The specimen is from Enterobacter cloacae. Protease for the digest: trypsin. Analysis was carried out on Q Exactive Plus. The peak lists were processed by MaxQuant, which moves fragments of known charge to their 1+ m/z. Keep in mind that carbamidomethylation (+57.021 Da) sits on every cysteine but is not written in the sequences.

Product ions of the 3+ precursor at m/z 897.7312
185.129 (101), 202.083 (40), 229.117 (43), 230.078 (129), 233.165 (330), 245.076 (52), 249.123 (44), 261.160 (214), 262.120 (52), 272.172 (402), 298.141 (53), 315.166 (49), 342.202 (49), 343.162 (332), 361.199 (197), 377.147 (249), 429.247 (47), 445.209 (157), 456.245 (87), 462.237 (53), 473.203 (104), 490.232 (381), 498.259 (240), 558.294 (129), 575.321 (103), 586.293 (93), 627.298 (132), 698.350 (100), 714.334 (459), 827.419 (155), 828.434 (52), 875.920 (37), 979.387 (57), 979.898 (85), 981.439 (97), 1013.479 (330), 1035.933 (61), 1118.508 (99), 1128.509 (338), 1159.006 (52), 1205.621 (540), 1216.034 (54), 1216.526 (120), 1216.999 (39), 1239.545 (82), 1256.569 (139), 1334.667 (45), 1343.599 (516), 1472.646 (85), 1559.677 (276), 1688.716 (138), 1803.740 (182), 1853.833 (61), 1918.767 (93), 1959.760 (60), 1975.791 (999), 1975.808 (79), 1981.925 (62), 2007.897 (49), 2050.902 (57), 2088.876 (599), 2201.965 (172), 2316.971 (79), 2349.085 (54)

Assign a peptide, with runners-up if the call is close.
1. IFNDLIGDDESESQDDALSEHWR (prob. 99%)

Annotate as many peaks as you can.
361.20: y2
498.26: y3
627.30: y4
714.33: y5
827.42: y6
1013.48: y8
1128.51: y9
1256.57: y10
1343.60: y11
1472.65: y12
1559.68: y13
1688.72: y14
1803.74: y15
1918.77: y16
1975.79: y17
2088.88: y18
2201.97: y19
2316.97: y20
1159.01: y20^2
261.16: b2
490.23: b4
1239.55: y10-17
979.39: y17-18^2
1035.93: y18-18^2
473.20: b4-17
586.29: b5-17
233.17: a2
462.24: a4
185.13: int(AL)
202.08: int(ND-28)
229.12: int(DL)
230.08: int(ND)
245.08: int(DE)
262.12: int(FN)
342.20: int(DLI)
343.16: int(NDL)
377.15: int(FND)
456.25: int(NDLI)